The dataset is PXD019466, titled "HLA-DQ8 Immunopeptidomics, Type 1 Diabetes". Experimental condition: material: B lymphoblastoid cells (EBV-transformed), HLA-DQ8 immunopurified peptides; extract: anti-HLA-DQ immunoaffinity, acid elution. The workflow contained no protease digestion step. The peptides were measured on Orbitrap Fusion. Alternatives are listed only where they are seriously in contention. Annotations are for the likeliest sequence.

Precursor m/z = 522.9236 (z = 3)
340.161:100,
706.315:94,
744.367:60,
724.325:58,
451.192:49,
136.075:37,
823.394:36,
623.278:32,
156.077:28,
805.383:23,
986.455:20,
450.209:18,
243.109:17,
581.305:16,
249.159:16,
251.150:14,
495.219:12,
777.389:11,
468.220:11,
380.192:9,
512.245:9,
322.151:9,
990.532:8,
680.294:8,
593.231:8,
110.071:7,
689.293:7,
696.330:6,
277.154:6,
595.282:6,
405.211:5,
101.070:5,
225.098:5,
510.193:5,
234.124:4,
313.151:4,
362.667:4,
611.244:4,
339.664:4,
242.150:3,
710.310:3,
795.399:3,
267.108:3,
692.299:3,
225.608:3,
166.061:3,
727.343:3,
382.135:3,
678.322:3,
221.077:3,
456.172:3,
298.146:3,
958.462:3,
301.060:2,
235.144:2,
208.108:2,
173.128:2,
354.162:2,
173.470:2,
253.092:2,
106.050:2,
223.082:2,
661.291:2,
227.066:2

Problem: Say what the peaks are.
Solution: immonium Q at 101.070, immonium H at 110.071, immonium Y at 136.075, y1 at 156.077, y2-H2O at 225.098, y4-H2O++ at 225.608, internal IQ at 242.150, y2 at 243.109, internal YI-CO at 249.159, b2 at 251.150, internal HE at 267.108, internal YI at 277.154, internal QPS at 313.151, y3-H2O at 322.151, y3 at 340.161, b6++ at 362.667, b3 at 380.192, internal HED at 382.135, internal YIQ at 405.211, y4-H2O at 450.209, y4-NH3 at 451.192, y4 at 468.220, b4 at 495.219, internal HEDQ at 510.193, y5 at 581.305, a5 at 595.282, b5 at 623.278, a6 at 696.330, b6-H2O at 706.315, b6 at 724.325, y12++ at 727.343, y6 at 744.367, a7 at 795.399, b7-H2O at 805.383, b7 at 823.394, a8 at 958.462, b8 at 986.455

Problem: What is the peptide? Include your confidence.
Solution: IHEDQTVYIQPSH
P(correct): 99%
Other possibilities: -

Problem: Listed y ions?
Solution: y1, y2, y3, y4, y5, y6 and y12.

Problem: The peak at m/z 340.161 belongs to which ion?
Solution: m/z 340.161, ion y3, the last 3 residues (PSH), charge 1+.